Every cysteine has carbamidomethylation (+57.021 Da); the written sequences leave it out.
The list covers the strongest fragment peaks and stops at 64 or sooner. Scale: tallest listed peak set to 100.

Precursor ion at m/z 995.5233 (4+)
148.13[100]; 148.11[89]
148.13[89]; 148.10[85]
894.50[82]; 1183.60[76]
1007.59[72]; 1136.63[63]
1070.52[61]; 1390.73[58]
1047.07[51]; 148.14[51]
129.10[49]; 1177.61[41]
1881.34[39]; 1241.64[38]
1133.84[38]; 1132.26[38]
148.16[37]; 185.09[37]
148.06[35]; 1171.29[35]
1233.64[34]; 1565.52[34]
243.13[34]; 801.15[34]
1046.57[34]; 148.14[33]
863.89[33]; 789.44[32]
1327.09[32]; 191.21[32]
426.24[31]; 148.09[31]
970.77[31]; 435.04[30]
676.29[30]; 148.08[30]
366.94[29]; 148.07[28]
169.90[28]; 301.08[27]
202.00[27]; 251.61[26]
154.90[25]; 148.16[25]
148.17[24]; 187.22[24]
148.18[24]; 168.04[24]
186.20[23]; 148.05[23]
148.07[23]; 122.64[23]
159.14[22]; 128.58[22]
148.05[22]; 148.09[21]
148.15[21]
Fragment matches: {"y8": 894.50, "b10-17": 1183.60, "y9": 1007.59, "y10": 1136.63, "b9-17": 1070.52, "y19^2 M+1": 1047.07, "y21^2": 1177.61, "y22^2": 1241.64, "y19^2": 1046.57, "internal PSLQ": 426.24}
Shortlist: {"QPNFTEKLELPSLQDFGALLEEQSKEISTTIAFVR": "tentative, 60%"}

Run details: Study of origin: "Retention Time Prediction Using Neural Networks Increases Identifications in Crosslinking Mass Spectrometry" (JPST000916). The sample originates from Escherichia coli. E. coli K-12 lysate SEC-fractionated, crosslinked with DSS, pooled, reduced/alkylated, LysC/trypsin digested, SCX and hSAX fractionated; nano-RP C18 50 cm LC, Q Exactive HF (or Fusion Lumos), top10 stepped-HCD, precursors z=3-6. Recorded for this sample: material: Fanconi anaemia monoubiquitin ligase complex; extract: SCX fractionation; fraction: SCX 25 to 28. Digestion enzyme: trypsin.